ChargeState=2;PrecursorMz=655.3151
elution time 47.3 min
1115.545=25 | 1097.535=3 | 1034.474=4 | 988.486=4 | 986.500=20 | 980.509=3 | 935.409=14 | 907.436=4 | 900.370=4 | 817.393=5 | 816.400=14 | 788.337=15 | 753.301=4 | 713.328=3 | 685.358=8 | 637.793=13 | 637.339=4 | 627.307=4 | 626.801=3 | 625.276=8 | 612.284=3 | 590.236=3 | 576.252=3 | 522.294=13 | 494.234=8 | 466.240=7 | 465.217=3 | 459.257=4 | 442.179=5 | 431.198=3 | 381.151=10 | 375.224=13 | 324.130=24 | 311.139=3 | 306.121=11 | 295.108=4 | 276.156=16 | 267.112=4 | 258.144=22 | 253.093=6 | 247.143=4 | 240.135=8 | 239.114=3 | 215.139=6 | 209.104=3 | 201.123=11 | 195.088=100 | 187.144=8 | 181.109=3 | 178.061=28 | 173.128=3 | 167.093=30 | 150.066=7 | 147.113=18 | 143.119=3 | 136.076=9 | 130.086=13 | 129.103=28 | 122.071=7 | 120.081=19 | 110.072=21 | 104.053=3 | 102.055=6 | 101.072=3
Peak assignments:
- y1 +K, 147.11
- y2 +E, 276.16
- y3 +V, 375.22
- y4 +F, 522.29
- y5 +Y, 685.36
- y6 +M, 816.40
- y8 +GI, 986.50
- y9 +E, 1115.55
- y10^2+ +H, 626.80
- b2 +GH, 195.09
- b3 +E, 324.13
- b4 +G, 381.15
- b5 +I, 494.23
- b6 +M, 625.28
- b7 +Y, 788.34
- b8 +F, 935.41
- b9 +V, 1034.47
- y1-18, 129.10
- y1-17, 130.09
- y2-18, 258.14
- y9-18, 1097.54
- b3-18, 306.12
- a2, 167.09
- a5, 466.24
- int. FV, 247.14
- int. YF, 311.14
- int. EGIM, 431.20
- int. MYF, 442.18
- int. GIMY, 465.22
- immonium E, 102.06
- immonium M, 104.05
- immonium H, 110.07
- immonium F, 120.08
- immonium Y, 136.08
- y10^2+ iso1, 627.31
Sequence: GHEGIMYFVEK [0.99]
Calculated mass: 1308.6173 Da
Error: -1.2 ppm
Share of listed intensity explained: 76%
Bonds covered: 10 of 10
Source protein: Myomesin-1 (Myom1, Q62234)
Position in protein: 645-655
Precursor neutral mass: 1308.616 Da

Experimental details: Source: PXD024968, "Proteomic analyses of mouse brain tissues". The sample analysed here came from Mus musculus. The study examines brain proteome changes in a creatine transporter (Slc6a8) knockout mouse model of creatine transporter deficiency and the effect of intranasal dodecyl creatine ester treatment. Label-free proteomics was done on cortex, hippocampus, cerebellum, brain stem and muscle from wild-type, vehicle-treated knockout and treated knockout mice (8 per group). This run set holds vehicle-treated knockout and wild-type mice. The digest was prepared with trypsin. Acquired on Q Exactive HF with HCD.